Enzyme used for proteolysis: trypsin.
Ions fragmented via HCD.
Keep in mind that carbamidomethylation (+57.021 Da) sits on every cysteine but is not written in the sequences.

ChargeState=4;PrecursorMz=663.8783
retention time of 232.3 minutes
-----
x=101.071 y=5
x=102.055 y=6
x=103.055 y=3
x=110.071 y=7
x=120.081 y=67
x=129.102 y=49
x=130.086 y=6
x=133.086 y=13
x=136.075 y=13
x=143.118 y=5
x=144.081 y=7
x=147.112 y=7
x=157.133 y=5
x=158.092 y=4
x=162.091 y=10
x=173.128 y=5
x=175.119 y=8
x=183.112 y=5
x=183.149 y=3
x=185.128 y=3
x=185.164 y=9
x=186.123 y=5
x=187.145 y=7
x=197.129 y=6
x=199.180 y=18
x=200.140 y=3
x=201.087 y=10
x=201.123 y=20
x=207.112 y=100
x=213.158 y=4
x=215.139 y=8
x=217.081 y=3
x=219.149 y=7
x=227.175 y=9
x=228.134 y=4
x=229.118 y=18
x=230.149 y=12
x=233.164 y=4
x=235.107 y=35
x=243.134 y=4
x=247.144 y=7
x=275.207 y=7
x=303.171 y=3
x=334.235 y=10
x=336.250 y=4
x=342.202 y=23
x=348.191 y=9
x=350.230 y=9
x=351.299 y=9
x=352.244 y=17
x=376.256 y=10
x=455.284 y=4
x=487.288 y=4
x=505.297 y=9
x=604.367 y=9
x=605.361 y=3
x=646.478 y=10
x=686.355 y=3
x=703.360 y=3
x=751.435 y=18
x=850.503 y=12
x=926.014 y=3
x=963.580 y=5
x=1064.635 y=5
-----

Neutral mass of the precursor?
Result 2651.484 Da; calc: (m/z − 1.00728) × 4.

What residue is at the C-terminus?
The residue is lysine (K).

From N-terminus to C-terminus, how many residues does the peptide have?
A total of 24 residues.

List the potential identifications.
SFLLDLLNATGKDSLTLVFVETKK
Certainty: 0.99

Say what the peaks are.
y1 = 147.112, y2 = 275.207, y3 = 376.256, y4 = 505.297, y5 = 604.367, y6 = 751.435, y7 = 850.503, y8 = 963.580, y9 = 1064.635, y17^2+ = 926.014, b2 = 235.107, b3 = 348.191, y1-H2O = 129.102, y1-NH3 = 130.086, y4-H2O = 487.288, b13-NH3^2+ = 686.355, a2 = 207.112, internal SL-CO = 173.128, internal SL-H2O = 183.112, internal LV-CO = 185.164, internal GK = 186.123, internal LT-CO = 187.145, internal LT-H2O = 197.129, internal LL-CO = 199.180, internal LN-CO = 200.140, internal SL = 201.123, internal LV = 213.158, internal LT = 215.139, internal VF-CO = 219.149, internal LL = 227.175, internal LN = 228.134, internal LD = 229.118, internal TK = 230.149, internal VF = 247.144, internal LLD = 342.202, internal LLDL = 455.284, imm. E = 102.055, imm. F = 120.081

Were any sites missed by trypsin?
missed=2; after K12 and K23.

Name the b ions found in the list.
b2 and b3.